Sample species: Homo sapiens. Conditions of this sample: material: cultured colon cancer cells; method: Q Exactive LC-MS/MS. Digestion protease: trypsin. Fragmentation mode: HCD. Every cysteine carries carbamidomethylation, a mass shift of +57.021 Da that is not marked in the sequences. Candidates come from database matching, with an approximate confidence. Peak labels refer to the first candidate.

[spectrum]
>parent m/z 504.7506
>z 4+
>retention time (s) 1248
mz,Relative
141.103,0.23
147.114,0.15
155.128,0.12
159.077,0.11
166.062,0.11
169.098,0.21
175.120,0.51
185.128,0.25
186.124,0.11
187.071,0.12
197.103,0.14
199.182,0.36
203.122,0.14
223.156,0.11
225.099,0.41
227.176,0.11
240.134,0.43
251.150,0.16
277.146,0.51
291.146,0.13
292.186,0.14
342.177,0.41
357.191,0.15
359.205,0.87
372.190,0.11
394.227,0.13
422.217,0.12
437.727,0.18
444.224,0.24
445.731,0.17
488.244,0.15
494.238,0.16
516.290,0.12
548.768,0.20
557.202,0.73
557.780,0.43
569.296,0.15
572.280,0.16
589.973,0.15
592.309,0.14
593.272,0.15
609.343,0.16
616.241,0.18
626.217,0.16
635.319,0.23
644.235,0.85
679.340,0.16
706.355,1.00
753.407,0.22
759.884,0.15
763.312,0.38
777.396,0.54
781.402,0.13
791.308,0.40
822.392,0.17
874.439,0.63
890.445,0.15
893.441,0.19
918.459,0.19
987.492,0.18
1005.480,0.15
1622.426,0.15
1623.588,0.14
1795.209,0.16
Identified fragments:
ion	m/z
y1 +R	175.120
y3 +PS	359.205
y4 +E	488.244
y5 +F	635.319
y6 +A	706.355
y7 +A	777.396
y8 +P	874.439
y8^2	437.727
b3 +RAE	357.191
b4 +S	444.224
b5^2 +H	291.146
b7 +SL	781.402
b8 +H	918.459
b9 +S	1005.480
y3-NH3	342.177
b9-H2O	987.492
b9-H2O^2	494.238
a7	753.407
internal-PAA	240.134
Top hit: RAESHSLHSHPAAFEPSR
Conf.: 99%
PTMs: none
Formula: C86H130N30O27
Mass error: +0.6 ppm
Bond coverage: 13 of 17
From protein: Genetic suppressor element 1 (GSE1, Q14687)
Species: Homo sapiens
Neutral mass: 2014.973 Da